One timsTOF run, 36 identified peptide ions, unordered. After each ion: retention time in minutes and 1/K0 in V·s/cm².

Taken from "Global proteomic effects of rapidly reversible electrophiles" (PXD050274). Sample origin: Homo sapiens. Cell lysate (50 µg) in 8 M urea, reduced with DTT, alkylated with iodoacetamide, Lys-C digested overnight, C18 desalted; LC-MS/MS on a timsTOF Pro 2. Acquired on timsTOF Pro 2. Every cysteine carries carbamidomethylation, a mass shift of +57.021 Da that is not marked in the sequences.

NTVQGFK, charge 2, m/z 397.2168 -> 1/K0 0.728, RT 17.6 min
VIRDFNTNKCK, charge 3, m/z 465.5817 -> 1/K0 0.766, RT 15.1 min
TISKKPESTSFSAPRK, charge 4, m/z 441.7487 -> 1/K0 0.775, RT 15.5 min
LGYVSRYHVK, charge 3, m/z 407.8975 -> 1/K0 0.720, RT 19.3 min
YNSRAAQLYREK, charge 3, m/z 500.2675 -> 1/K0 0.816, RT 17.1 min
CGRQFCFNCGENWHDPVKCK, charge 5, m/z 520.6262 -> 1/K0 0.823, RT 26.1 min
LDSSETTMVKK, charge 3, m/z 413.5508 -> 1/K0 0.731, RT 17.2 min
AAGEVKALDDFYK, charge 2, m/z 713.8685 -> 1/K0 1.031, RT 29.4 min
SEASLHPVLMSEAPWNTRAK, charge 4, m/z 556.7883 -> 1/K0 0.895, RT 31.8 min
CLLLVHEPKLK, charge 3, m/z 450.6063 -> 1/K0 0.785, RT 27.5 min
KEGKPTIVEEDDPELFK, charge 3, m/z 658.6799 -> 1/K0 0.927, RT 27.7 min
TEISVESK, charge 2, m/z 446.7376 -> 1/K0 0.792, RT 18.1 min
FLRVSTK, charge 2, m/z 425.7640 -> 1/K0 0.795, RT 18.8 min
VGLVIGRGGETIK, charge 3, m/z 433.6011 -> 1/K0 0.826, RT 26.3 min
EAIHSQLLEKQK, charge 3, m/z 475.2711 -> 1/K0 0.778, RT 18.7 min
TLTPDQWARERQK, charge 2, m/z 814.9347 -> 1/K0 1.050, RT 22.0 min
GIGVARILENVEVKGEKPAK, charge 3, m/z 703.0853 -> 1/K0 0.972, RT 30.7 min
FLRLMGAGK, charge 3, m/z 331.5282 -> 1/K0 0.711, RT 26.9 min
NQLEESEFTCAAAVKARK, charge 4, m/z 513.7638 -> 1/K0 0.786, RT 24.4 min
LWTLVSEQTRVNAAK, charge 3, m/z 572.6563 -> 1/K0 0.849, RT 30.6 min
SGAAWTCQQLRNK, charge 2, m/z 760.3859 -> 1/K0 1.037, RT 21.3 min
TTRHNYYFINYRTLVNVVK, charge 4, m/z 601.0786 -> 1/K0 0.896, RT 34.0 min
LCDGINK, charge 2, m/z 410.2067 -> 1/K0 0.761, RT 17.2 min
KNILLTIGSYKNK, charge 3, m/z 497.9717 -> 1/K0 0.840, RT 27.8 min
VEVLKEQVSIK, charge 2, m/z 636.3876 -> 1/K0 0.991, RT 25.9 min
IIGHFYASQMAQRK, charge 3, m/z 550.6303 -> 1/K0 0.865, RT 23.2 min
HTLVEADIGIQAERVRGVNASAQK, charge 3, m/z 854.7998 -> 1/K0 1.072, RT 27.4 min
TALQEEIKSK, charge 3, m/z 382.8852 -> 1/K0 0.717, RT 19.0 min
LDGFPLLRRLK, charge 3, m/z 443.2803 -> 1/K0 0.725, RT 34.0 min
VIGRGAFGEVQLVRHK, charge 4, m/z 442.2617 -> 1/K0 0.722, RT 25.1 min
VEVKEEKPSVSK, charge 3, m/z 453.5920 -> 1/K0 0.797, RT 14.9 min
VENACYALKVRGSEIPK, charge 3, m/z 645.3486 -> 1/K0 0.942, RT 24.9 min
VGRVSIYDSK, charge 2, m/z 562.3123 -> 1/K0 0.899, RT 19.6 min
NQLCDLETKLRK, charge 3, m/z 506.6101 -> 1/K0 0.765, RT 26.6 min
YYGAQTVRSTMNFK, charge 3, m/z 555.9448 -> 1/K0 0.859, RT 27.0 min
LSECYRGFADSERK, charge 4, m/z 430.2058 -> 1/K0 0.745, RT 20.7 min